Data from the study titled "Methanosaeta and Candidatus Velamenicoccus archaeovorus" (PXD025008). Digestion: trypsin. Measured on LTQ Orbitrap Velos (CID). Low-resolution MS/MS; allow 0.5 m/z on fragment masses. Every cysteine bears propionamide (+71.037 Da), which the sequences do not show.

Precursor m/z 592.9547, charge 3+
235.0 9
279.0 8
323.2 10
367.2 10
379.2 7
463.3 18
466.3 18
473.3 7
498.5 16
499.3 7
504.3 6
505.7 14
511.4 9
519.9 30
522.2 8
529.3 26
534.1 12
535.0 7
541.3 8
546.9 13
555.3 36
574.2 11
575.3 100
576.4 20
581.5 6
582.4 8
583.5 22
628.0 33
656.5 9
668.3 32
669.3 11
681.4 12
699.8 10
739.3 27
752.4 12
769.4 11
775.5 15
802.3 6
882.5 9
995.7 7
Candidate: LM(ox)GEHNINIAAMSFGR
Reliability: good, 90%
Also possible: -
Mods: oxidation on M2 | Elemental formula: C75H121N23O23S2 | Monoisotopic mass: 1775.8447 Da | Share of listed intensity explained: 34% | Bonds covered: 6 of 15 | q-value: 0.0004 | Stretches of unproven order: L1-N8, A11-M12, F14-G15
What each peak is:
379.2 → y3
466.3 → y4
668.3 → y6
739.3 → y7
463.3 → b8(2+)
519.9 → b9(2+)
555.3 → b10(2+)
656.5 → b12(2+)
699.8 → b13(2+)
802.3 → b15(2+)
681.4 → b6-NH3
669.3 → y6 13C